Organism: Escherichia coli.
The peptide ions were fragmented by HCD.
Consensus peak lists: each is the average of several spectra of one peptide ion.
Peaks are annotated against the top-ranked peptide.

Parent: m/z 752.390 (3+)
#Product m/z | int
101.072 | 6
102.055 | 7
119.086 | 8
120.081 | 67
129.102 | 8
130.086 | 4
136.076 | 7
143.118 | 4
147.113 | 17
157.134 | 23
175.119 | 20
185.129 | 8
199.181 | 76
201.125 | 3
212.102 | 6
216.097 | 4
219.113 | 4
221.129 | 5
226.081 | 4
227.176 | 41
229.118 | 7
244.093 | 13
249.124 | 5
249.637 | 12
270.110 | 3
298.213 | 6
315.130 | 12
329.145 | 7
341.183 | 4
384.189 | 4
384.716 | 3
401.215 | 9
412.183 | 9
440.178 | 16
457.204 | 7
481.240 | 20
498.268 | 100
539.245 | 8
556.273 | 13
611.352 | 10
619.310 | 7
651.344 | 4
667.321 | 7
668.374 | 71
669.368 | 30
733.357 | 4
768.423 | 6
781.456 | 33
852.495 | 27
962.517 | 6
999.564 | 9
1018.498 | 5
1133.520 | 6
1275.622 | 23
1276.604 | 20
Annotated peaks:
| m/z | ion |
|---|---|
| 101.07 | a1 |
| 102.06 | imm. E |
| 120.08 | imm. F |
| 157.13 | internal AI-CO |
| 175.12 | y1 |
| 185.13 | internal AI |
| 201.13 | internal VE-CO |
| 216.10 | a2 |
| 219.11 | internal FA |
| 221.13 | internal TF-CO |
| 226.08 | b2-H2O |
| 229.12 | internal VE |
| 244.09 | b2 |
| 249.12 | internal TF |
| 249.64 | y4^2+ |
| 384.19 | y3-NH3 |
| 401.22 | y3 |
| 440.18 | b4-H2O |
| 481.24 | y4-NH3 |
| 498.27 | y4 |
| 539.25 | b5-H2O |
| 611.35 | y5 |
| 651.34 | y6-NH3 |
| 668.37 | y6 |
| 669.37 | y6 M+1 |
| 781.46 | y7 |
| 852.50 | y8 |
| 999.56 | y9 |
Best candidate: QN(deam)DVVLVEEGATFAIGLPPER, 0.90
Mods: deamidation on N2 | Chemical formula: C100H159N25O34 | Protein match: Maltose/maltodextrin import ATP-binding protein MalK (malK, P68187)